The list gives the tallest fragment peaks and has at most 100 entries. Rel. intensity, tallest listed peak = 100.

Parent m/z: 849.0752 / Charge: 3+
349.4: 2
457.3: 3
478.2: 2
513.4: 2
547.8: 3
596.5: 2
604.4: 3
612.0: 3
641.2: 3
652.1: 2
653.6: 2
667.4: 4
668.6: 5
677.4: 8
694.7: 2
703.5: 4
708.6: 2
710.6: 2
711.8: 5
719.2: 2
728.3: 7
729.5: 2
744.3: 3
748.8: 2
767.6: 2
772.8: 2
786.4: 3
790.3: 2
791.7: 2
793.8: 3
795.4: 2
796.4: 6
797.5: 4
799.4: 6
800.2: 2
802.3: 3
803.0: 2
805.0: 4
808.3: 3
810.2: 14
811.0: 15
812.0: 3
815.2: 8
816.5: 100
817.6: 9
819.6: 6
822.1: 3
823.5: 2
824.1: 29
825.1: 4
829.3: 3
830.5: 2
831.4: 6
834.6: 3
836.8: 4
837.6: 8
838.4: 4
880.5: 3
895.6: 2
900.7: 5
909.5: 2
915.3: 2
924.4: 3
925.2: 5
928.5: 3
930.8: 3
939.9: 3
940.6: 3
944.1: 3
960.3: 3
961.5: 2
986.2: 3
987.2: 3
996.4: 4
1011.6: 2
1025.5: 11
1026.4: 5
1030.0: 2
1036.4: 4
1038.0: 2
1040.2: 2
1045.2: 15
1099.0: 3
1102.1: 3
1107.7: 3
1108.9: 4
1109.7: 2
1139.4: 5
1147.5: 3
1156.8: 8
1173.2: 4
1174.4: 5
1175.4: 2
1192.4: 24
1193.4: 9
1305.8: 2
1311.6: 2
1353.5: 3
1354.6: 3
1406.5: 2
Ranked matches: {"SLKQPLEQSQTIS(ph)PLSSYEDSK": "99%"}
Modifications: phosphorylation on S13; Calculated monoisotopic mass: 2544.1996 Da; Mass error: +1.6 ppm; Explained intensity: 46%; Bond coverage: 13 of 21; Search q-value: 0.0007; Measured neutral mass: 2544.204 Da
What each peak is: 641.2 = y5; 711.8 = b13-H3PO4 2+; 728.3 = y6; 729.5 = y6 M+1; 796.4 = b7; 811.0 = y14 2+; 815.2 = y7; 816.5 = precursor-H3PO4 3+; 924.4 = b8; 939.9 = y16 2+; 1025.5 = y9; 1026.4 = y9 M+1; 1045.2 = y18 2+; 1099.0 = b19 2+; 1107.7 = b20-H3PO4 2+; 1108.9 = y19 2+; 1139.4 = b10; 1156.8 = b20 2+; 1192.4 = y10; 1193.4 = y10 M+1; 1406.5 = y12

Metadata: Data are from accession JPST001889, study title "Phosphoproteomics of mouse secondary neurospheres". The analysed material came from Mus musculus. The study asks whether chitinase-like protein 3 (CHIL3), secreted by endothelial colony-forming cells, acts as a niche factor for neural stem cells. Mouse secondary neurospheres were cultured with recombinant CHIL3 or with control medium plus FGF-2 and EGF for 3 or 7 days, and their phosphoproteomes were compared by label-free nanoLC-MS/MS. Recorded for this sample: material: secondary neurospheres (neural stem cells). The protease used was trypsin. Mass spectrometer used: LTQ Orbitrap. MS2 resolution: low (0.5 m/z tolerance).